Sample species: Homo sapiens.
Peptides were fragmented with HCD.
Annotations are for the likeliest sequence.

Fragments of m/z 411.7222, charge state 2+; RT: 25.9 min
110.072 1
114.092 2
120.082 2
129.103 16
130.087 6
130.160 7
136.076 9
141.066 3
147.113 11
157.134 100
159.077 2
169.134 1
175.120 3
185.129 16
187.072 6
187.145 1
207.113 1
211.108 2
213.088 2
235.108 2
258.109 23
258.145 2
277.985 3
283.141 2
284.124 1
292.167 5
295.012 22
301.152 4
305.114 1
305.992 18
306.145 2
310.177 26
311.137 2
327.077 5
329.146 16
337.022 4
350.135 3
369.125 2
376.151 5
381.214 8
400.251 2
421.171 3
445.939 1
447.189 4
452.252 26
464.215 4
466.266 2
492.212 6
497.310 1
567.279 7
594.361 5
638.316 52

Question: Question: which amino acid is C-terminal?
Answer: The residue is lysine (K).

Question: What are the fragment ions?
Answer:
- 157.134: a2
- 638.316: y6
- 452.252: y4
- 310.177: y2
- 258.109: internal-ADA
- 185.129: b2
- 129.103: y1-H2O
- 329.146: internal-ADAA
- 147.113: y1
- 136.076: Imm-Y
- 381.214: y3
- 567.279: y5
- 130.087: y1-NH3
- 187.072: internal-AD
- 292.167: y2-H2O
- 421.171: internal-DAAY
- 159.077: internal-AD-CO
- 235.108: internal-AY
- 306.145: internal-AAY
- 207.113: internal-AY-CO

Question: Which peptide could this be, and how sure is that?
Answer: {"AIADAAYK": "confident"}

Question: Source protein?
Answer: Unconventional myosin-Id (MYO1D, O94832), residues 80 to 87.

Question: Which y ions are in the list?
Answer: y1, y2, y3, y4, y5 and y6.

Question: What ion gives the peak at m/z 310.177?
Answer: m/z 310.177 is labelled y2, which refers to the last 2 residues (YK), charge 1+.